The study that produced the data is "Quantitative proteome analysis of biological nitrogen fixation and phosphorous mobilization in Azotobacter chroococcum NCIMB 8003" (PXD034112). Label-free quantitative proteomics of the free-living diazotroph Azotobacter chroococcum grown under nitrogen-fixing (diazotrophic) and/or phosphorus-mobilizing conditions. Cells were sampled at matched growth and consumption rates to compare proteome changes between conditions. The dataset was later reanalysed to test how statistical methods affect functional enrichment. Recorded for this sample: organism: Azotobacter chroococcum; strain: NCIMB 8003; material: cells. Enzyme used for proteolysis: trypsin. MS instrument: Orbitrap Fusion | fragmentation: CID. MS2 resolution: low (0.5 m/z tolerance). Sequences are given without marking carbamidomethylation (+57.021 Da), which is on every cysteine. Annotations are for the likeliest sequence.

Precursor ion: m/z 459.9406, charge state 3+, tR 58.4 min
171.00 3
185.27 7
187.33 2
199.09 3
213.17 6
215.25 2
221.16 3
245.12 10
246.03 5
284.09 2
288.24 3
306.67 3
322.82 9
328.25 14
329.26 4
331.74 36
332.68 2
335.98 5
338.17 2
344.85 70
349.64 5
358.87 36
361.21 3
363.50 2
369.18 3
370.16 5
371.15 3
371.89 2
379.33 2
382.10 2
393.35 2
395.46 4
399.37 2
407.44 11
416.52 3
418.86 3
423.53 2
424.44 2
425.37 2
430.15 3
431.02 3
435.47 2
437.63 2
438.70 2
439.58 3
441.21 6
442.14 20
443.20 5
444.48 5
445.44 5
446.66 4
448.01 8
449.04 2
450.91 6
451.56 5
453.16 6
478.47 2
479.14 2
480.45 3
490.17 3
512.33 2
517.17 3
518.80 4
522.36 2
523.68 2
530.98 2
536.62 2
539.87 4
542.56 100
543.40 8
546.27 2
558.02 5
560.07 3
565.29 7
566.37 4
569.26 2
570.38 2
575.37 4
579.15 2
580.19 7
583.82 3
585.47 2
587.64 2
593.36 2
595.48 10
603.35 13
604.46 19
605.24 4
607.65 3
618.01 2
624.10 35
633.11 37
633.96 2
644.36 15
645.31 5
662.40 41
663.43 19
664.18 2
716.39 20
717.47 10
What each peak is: y5 at 565.29; y6 +P at 662.40; y6^2 at 331.74; y10^2 at 604.46; y11^2 +G at 633.11; b5 at 603.35; b6 +L at 716.39; b6^2 at 358.87; b7^2 +P at 407.44; y6-18 at 644.36; y6-18^2 at 322.82; y10-18^2 at 595.48; y6-18 13C at 645.31; y6 13C at 663.43; b6 13C at 717.47
Leading candidate: LGFRELPTFAVK
ID confidence: firm, 99%
Modifications: none
Chemical formula: C66H104N16O16
Error: +13.3 ppm
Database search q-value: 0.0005
Precursor neutral mass: 1376.800 Da